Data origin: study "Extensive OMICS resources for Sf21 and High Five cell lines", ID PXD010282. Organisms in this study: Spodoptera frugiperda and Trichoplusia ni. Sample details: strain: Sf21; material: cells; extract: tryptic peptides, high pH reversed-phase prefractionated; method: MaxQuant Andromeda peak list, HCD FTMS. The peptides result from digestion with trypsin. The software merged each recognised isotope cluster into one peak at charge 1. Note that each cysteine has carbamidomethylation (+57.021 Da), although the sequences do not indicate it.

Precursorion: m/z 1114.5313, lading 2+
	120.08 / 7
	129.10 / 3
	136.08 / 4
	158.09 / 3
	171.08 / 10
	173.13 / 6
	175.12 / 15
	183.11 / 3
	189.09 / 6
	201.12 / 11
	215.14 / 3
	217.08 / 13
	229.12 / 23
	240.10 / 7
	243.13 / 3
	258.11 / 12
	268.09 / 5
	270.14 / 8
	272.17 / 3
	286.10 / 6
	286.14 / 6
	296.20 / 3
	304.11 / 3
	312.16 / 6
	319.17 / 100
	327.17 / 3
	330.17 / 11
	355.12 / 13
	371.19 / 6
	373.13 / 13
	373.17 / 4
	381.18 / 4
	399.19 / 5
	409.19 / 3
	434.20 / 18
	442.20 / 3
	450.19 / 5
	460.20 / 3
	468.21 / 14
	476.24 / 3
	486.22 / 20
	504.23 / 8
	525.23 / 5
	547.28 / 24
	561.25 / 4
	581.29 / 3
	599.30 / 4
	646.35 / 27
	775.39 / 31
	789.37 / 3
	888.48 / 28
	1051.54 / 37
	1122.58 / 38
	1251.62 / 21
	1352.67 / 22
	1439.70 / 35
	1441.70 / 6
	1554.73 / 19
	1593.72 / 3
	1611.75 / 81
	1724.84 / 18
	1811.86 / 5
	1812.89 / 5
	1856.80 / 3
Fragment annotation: 136.08 [imm(Y)]; 158.09 [y_1-NH3]; 171.08 [int. TS-H2O]; 175.12 [y_1]; 189.09 [int. TS]; 201.12 [a_2]; 215.14 [int. IE-CO]; 217.08 [int. DT]; 229.12 [b_2]; 243.13 [int. IE]; 286.10 [int. DTS-H2O]; 286.14 [int. LGD]; 304.11 [int. DTS]; 312.16 [b_3-H2O]; 319.17 [y_3]; 330.17 [b_3]; 373.17 [int. SLGD]; 399.19 [b_4-H2O]; 434.20 [y_4]; 476.24 [a_5]; 486.22 [b_5-H2O]; 504.23 [b_5]; 547.28 [y_5]; 646.35 [y_6]; 775.39 [y_7]; 789.37 [b_8]; 888.48 [y_8]; 1051.54 [y_9]; 1122.58 [y_10]; 1251.62 [y_11]; 1352.67 [y_12]; 1439.70 [y_13]; 1554.73 [y_14]; 1611.75 [y_15]; 1724.84 [y_16]; 1811.86 [y_17]
Ranking:
1) IDTSSLGDSTEAYIEVLDGSR: 99%
Calculated monoisotopic mass: 2227.0492 Da
Precursor error: -0.5 ppm
Cleavages seen: 18 of 20